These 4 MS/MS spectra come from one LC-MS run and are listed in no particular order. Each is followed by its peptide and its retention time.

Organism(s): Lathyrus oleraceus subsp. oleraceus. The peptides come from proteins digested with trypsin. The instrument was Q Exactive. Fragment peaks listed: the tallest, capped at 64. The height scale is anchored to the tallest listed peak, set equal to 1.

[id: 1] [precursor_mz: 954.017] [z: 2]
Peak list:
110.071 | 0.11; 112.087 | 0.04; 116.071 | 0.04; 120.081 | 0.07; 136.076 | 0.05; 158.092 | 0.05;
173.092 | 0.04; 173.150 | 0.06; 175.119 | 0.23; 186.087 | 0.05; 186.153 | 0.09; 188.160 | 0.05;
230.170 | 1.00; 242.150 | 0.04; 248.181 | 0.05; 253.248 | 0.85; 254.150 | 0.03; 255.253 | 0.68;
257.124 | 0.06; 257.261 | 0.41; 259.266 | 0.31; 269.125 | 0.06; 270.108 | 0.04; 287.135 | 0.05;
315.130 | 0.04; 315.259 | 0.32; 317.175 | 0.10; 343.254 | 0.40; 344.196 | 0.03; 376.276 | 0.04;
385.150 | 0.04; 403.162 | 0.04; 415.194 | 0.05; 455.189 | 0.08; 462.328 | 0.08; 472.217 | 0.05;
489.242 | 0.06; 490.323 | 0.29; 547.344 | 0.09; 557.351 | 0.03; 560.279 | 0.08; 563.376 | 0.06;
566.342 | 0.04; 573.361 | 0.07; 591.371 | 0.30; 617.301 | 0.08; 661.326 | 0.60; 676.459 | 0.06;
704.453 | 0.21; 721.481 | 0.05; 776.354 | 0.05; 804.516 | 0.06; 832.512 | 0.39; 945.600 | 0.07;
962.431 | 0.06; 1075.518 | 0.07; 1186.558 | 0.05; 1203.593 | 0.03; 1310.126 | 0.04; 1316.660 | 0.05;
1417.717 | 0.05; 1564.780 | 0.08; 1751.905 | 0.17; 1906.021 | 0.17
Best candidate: [+229.1629]-LFTLQIWDTAGQER (near certain, 99%)
Assigned peaks: 112.087: imm R-17 | 120.081: imm F | 158.092: y1-17 | 173.092: TA internal | 175.119: y1 | 186.087: GQ internal | 230.170: whole tag | 242.150: LQ internal | 257.124: AGQ internal | 287.135: y2-17 | 315.130: GQE internal | 315.259: a1 | 343.254: b1 | 385.150: WDT-18 internal | 403.162: WDT internal | 415.194: y3-17 | 462.328: a2 | 472.217: y4-17 | 489.242: y4 | 490.323: b2 | 560.279: y5 | 563.376: a3 | 573.361: b3-18 | 591.371: b3 | 661.326: y6 | 676.459: a4 | 704.453: b4 | 776.354: y7 | 804.516: a5 | 832.512: b5 | 945.600: b6 | 962.431: y8 | 1075.518: y9 | 1186.558: y10-17 | 1316.660: y11 | 1417.717: y12 | 1564.780: y13
Retention time: 79.9 min

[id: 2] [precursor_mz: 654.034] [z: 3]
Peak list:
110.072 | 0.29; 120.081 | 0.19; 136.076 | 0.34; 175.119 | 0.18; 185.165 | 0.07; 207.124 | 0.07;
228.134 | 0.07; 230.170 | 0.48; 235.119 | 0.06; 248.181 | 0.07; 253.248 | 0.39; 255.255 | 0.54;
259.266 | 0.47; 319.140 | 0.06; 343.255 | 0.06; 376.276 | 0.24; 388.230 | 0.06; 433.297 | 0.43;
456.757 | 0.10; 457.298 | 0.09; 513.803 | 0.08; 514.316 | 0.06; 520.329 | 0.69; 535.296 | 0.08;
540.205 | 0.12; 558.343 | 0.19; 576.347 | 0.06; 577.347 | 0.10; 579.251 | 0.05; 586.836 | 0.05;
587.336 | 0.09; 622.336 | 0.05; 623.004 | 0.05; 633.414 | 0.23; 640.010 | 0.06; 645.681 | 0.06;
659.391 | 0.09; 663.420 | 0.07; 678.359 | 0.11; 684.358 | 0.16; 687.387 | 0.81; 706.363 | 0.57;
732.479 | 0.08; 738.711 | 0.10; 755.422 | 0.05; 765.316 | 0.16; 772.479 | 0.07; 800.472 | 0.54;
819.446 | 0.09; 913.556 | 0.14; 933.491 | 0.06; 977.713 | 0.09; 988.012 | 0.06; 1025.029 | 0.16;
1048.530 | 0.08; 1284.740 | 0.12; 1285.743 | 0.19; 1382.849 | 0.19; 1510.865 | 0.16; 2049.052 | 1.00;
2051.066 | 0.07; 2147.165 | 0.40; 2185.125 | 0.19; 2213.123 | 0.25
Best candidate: [+229.1629]-LNTELLNNLGNFVNR (near certain, 99%)
Assigned peaks: 120.081: imm F | 175.119: y1 | 230.170: whole tag | 319.140: GNF internal | 343.255: b1 | 388.230: y3 | 457.298: b2 | 535.296: y4 | 558.343: b3 | 659.391: a4 | 687.387: b4 | 706.363: y6 | 772.479: a5 | 800.472: b5 | 819.446: y7 | 913.556: b6 | 933.491: y8
Retention time: 78.2 min

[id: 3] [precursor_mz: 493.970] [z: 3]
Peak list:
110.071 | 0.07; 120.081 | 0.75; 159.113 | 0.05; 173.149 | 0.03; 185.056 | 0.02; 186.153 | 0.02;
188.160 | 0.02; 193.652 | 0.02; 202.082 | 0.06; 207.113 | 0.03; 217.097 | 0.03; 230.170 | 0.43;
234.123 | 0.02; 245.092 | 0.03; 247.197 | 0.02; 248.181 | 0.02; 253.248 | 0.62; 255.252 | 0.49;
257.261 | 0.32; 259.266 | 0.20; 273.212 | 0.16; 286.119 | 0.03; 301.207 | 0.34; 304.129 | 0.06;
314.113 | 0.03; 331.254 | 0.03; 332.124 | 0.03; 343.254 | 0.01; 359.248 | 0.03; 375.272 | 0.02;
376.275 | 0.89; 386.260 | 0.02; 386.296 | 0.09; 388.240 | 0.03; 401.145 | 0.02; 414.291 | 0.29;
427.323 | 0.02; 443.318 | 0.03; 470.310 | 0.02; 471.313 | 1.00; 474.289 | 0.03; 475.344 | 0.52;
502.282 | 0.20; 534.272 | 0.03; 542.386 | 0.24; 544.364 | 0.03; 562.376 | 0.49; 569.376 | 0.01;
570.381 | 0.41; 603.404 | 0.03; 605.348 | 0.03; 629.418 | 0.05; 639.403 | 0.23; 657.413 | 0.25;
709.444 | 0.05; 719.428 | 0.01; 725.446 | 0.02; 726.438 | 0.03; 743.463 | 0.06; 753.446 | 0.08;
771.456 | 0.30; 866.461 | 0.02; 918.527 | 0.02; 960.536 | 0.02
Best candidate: [+229.1629]-AIGVSNFSVK[+229.1629] (near certain, 99%)
Assigned peaks: 120.081: imm F | 202.082: SN internal | 230.170: whole tag | 273.212: a1 | 301.207: b1 | 359.248: y1-17 | 376.275: y1 | 386.296: a2 | 414.291: b2 | 443.318: a3 | 471.313: b3 | 475.344: y2 | 542.386: a4 | 544.364: y3-18 | 562.376: y3 | 570.381: b4 | 629.418: a5 | 639.403: b5-18 | 657.413: b5 | 709.444: y4 | 743.463: a6 | 753.446: b6-18 | 771.456: b6 | 918.527: b7
Retention time: 55.0 min

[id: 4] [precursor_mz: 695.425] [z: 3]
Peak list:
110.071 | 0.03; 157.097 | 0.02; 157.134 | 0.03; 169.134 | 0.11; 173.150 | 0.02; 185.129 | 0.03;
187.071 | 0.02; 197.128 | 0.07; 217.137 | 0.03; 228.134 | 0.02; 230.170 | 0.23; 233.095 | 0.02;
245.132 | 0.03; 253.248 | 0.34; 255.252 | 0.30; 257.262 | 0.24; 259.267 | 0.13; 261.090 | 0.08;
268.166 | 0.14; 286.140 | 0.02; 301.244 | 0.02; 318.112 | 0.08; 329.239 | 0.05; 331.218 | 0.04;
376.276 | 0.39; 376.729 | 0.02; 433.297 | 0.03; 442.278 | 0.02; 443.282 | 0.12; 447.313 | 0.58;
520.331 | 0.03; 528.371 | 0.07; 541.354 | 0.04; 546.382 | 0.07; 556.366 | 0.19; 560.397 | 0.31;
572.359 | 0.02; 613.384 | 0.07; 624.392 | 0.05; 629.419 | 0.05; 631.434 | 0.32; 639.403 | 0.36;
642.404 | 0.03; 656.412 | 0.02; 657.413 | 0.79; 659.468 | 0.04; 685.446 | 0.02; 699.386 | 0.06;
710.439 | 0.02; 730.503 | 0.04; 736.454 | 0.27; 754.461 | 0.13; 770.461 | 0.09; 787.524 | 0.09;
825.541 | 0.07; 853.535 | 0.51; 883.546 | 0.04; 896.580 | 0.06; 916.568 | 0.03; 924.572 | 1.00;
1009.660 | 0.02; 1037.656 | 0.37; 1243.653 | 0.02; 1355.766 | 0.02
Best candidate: [+229.1629]-VNLTPVALMEGVALAK[+229.1629] (near certain, 99%)
Assigned peaks: 157.097: GV internal | 157.134: AL-28 internal | 169.134: PV-28 internal | 185.129: AL internal | 187.071: EG internal | 197.128: PV internal | 217.137: LM-28 internal | 228.134: NL internal | 230.170: whole tag | 233.095: ME-28 internal | 245.132: LM internal | 261.090: ME internal | 268.166: PVA internal | 286.140: EGV internal | 301.244: a1 | 318.112: MEG internal | 329.239: b1 | 376.276: y1 | 443.282: b2 | 447.313: y2 | 528.371: a3 | 556.366: b3 | 560.397: y3 | 629.419: a4 | 631.434: y4 | 639.403: b4-18 | 657.413: b4 | 730.503: y5 | 736.454: b5-18 | 754.461: b5 | 787.524: y6 | 825.541: a6 | 853.535: b6 | 896.580: a7 | 916.568: y7 | 924.572: b7 | 1009.660: a8 | 1037.656: b8
Retention time: 88.7 min